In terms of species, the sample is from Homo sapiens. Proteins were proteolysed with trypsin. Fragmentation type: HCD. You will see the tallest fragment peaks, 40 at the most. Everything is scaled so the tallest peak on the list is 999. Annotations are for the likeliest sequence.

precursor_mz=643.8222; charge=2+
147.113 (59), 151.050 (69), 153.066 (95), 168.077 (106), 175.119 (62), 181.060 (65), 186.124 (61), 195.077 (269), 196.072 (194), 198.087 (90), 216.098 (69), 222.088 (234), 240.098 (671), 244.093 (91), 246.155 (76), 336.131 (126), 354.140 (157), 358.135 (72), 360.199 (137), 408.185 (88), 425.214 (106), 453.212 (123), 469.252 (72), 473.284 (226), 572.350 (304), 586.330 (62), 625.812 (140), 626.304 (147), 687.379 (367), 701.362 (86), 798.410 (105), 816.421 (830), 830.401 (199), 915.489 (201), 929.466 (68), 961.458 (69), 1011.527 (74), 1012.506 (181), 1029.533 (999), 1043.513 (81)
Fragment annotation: 175.119 is y1; 198.087 is TN-H2O internal; 216.098 is TN internal; 240.098 is b2-H2O; 246.155 is y2; 354.140 is b3-H2O; 360.199 is y3; 453.212 is b4-H2O; 473.284 is y4; 572.350 is y5; 687.379 is y6; 798.410 is y7-H2O; 816.421 is y7; 915.489 is y8; 1011.527 is y9-H2O; 1012.506 is y9-NH3; 1029.533 is y9
Peptide call: [+42.0106]-NTNVEDVLNAR
Conf.: 99%
Could also be: -
Error: +2.8 ppm
Intensity explained: 65%
Bond coverage: 9 of 10
Protein's organism: Homo sapiens
Precursor neutral mass: 1285.630 Da
Order taken from the database: N1-T2